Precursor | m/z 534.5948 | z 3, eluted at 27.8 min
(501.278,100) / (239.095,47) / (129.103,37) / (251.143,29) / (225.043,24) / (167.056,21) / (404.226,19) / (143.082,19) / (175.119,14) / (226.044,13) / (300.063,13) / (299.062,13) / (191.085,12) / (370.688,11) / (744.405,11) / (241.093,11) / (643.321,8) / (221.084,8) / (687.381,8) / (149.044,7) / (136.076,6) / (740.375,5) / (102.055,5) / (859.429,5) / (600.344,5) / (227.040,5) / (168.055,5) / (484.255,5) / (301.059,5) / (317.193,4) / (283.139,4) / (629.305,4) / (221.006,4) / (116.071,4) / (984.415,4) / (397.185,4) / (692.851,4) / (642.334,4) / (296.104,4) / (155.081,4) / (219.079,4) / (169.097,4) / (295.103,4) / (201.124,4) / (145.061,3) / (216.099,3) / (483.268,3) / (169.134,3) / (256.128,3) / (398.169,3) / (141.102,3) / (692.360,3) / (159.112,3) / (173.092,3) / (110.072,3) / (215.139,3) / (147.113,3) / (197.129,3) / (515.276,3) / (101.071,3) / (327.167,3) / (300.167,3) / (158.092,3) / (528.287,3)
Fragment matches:
  175.119 y1
  317.193 y3
  404.226 y4
  501.278 y5
  251.143 y5^2
  600.344 y6
  687.381 y7
  744.405 y8
  859.429 y9
  692.360 y14^2
  219.079 b2
  629.305 b6
  158.092 y1-17
  300.167 y3-17
  483.268 y5-18
  484.255 y5-17
  984.415 b10-18
  191.085 a2
  256.128 int(PSA)
  283.139 int(PAN)
  327.167 int(PSAA)
  397.185 int(PANN)
Candidates, best first:
#1 SMKPANNN[Deamidated]GSVPSAAR, probability 0.98
Modified residues: deamidation on N8
Monoisotopic mass: 1600.7628 Da
Mass error: -0.1 ppm
Intensity explained: 42%
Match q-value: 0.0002
From protein: Serine/arginine repetitive matrix protein 1 (Srrm1, Q6AWQ1)
Position in protein: 174-189
Species: Drosophila melanogaster

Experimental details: Origin (species): Drosophila melanogaster. Proteins were cut into peptides with trypsin. Instrument and fragmentation method: Q Exactive, HCD.